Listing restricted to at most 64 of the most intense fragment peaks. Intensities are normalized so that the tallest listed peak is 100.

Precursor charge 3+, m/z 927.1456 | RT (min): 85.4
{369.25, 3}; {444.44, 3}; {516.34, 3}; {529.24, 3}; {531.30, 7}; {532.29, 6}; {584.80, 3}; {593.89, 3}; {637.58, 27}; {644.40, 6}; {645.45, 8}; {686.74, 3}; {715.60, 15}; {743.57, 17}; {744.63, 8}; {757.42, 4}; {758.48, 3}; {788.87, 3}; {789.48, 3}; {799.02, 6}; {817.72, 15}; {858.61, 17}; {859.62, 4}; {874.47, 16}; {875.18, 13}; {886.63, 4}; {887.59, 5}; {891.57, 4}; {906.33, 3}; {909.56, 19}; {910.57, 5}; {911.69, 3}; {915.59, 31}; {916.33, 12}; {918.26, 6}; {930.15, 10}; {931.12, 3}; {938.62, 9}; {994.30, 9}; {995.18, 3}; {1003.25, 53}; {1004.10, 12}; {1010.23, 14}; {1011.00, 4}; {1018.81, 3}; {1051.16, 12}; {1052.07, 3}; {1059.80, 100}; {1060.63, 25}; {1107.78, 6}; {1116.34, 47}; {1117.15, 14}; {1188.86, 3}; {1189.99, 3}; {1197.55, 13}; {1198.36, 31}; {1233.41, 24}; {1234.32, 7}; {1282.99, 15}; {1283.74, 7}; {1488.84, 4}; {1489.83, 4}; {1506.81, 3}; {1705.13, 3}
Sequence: QSVAYILEQNGFGVSEAKDGLEGVLR
Probability correct: 99%
Molecular formula: C122H195N33O41
Monoisotopic mass: 2778.4188 Da
Precursor mass error: -1.4 ppm
Bond coverage: 14 of 25
Source protein: Chemotaxis response regulator (BB_0570, O51517)
Residues: 16-41
Organism: Borreliella burgdorferi
Interpreted peaks:
444.44 → y4
531.30 → b5-H2O
593.89 → y11²⁺
637.58 → y12²⁺
644.40 → b6-H2O
645.45 → b6-NH3
715.60 → y14²⁺
743.57 → y7
744.63 → y7+i
757.42 → b7-H2O
817.72 → y16²⁺
858.61 → y8
859.62 → y8+i
874.47 → y17²⁺
887.59 → b8-NH3
938.62 → y18²⁺
994.30 → y19-H2O²⁺ or y19-NH3²⁺
1003.25 → y19²⁺
1010.23 → b19-H2O²⁺
1059.80 → y20²⁺
1116.34 → y21²⁺
1197.55 → y22²⁺ or b23²⁺
1233.41 → y23²⁺
1282.99 → y24²⁺
1488.84 → b14-H2O
1489.83 → b14-H2O+i
1506.81 → b14

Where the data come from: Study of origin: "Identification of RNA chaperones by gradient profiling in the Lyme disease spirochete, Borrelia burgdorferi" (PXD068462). The sample derives from Borreliella burgdorferi. Cell lysate separated on 10-40% glycerol gradient into 20 fractions; filter-aided SDS/urea digestion with trypsin, C18 desalting; nanoAcquity BEH C18 nanoLC, LTQ Orbitrap Velos, top-10 data-dependent CID, label-free. Experimental condition: run type: fraction series; strain: B31-5A4; material: cell lysate; medium: BSK-II medium; extract: glycerol gradient 10-40% fraction; fraction: fraction 1. The proteins had been digested by trypsin. Acquisition: CID on LTQ Orbitrap Velos. Fragments were measured at unit resolution, so match them within 0.5 m/z.